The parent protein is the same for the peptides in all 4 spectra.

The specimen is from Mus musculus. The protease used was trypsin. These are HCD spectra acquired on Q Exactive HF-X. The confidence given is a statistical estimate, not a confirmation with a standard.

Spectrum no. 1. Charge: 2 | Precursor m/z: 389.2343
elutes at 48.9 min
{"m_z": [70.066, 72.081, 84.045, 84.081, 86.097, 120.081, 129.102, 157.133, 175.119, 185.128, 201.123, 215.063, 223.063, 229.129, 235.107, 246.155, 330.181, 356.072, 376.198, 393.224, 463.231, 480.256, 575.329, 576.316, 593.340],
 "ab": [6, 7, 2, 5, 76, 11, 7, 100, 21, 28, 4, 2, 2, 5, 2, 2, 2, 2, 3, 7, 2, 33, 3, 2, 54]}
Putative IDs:
1) AILSFAR, almost certain
Peak labels:
86.097,imm. L/I
120.081,imm. F
157.133,a2
175.119,y1
185.128,b2
201.123,int. LS
229.129,y2-17
235.107,int. SF
246.155,y2
376.198,y3-17
393.224,y3
463.231,y4-17
480.256,y4
575.329,y5-18
576.316,y5-17
593.340,y5

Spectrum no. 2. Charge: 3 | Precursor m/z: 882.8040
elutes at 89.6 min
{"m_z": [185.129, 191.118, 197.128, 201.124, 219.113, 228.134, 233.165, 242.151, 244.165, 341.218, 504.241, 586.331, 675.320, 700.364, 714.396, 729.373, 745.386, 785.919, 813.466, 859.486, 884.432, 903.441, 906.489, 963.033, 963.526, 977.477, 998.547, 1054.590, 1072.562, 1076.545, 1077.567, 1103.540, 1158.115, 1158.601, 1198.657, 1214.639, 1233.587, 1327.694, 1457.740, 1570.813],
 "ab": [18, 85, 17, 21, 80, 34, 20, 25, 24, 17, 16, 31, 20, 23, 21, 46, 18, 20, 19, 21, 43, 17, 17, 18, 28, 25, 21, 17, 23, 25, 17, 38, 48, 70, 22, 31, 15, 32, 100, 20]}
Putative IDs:
1) AFLGDFALQLLPKESLVEHFSER, almost certain
Peak labels:
185.129,int. AL
191.118,a2
201.124,int. SL
219.113,b2
242.151,int. LQ
504.241,b5
675.320,y5
729.373,y12(2+)
785.919,y13(2+)
903.441,y7
906.489,y15(2+)
963.033,y16(2+)
963.526,y16(2+) iso1
998.547,y17(2+)
1103.540,y9
1158.115,y20(2+)
1214.639,y21(2+)
1457.740,y12
1570.813,y13

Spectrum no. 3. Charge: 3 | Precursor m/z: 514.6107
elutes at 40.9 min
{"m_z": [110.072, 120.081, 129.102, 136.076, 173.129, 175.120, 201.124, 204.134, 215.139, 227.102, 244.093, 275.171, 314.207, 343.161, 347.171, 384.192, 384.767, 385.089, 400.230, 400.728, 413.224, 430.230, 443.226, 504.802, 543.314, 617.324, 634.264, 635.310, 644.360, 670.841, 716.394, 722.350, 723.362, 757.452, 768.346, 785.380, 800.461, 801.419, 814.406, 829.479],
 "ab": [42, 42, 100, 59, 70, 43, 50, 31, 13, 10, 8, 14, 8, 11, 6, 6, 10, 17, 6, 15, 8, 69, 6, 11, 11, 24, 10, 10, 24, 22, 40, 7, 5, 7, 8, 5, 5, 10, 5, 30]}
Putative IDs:
1) QDVKQDALTLPEGK, almost certain
Peak labels:
129.102,y1-18
204.134,y2
244.093,b2
343.161,b3
384.192,b7-18(2+)
430.230,y4
443.226,int. KQDA
543.314,y5
644.360,y6
757.452,y7
768.346,b7-17
785.380,b7
Likely interfering peptide: SLIVDQVQK, charge 2, m/z 515.30; its peaks: b2 201.124, y2 275.171, b3 314.207, y5 617.324, y6 716.394, y7 829.479

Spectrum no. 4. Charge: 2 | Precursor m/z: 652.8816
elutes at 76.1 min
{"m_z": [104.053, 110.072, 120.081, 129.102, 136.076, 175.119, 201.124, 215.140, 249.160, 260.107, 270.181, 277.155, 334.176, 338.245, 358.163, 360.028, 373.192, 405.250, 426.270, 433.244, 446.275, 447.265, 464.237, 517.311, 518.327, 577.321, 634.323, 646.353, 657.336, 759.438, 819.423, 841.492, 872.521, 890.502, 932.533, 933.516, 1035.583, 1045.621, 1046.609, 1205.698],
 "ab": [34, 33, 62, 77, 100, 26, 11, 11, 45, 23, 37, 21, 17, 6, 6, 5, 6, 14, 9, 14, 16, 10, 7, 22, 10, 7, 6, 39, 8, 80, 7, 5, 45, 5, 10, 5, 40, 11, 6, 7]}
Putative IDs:
1) VGIYILEAGLTR, almost certain
Peak labels:
129.102,a2
136.076,imm. Y
175.119,y1
215.140,int. LT
249.160,int. IY-28
270.181,b3
277.155,int. IY
334.176,int. GIY
405.250,a4
433.244,b4
446.275,y4
517.311,y5
646.353,y6
759.438,y7
841.492,b8-18
872.521,y8
1035.583,y9
1205.698,y11

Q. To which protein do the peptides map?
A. E3 ubiquitin-protein ligase SHPRH (Shprh, Q7TPQ3).